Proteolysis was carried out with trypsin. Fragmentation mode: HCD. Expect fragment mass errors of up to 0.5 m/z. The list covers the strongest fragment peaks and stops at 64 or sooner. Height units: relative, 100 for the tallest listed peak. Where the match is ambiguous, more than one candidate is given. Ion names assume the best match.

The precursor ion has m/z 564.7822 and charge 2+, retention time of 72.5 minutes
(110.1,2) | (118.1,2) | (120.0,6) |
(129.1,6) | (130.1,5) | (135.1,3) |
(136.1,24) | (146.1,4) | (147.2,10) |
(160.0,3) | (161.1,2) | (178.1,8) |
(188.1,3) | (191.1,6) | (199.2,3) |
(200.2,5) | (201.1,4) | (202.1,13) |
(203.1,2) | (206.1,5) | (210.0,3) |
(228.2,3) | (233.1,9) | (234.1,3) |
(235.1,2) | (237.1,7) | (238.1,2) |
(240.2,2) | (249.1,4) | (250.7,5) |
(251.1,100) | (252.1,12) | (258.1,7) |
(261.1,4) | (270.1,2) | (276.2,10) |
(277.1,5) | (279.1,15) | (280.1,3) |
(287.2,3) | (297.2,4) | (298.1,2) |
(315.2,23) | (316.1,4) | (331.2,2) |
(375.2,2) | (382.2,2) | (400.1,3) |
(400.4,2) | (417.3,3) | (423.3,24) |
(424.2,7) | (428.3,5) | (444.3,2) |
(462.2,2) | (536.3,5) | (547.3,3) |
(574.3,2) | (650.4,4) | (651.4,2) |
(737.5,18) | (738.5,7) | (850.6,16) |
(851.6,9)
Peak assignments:
147.2  y1
276.2  y2
423.3  y3
536.3  y4
650.4  y5
737.5  y6
850.6  y7
279.1  b2
129.1  y1-H2O
261.1  b2-H2O
251.1  a2
120.0  immonium F
136.1  immonium Y
424.2  y3 M+1
651.4  y5 M+1
738.5  y6 M+1
851.6  y7 M+1
Call: DYLSNIFEK
Conf.: near certain
Bond coverage: 7 of 8
Neutral mass: 1127.550 Da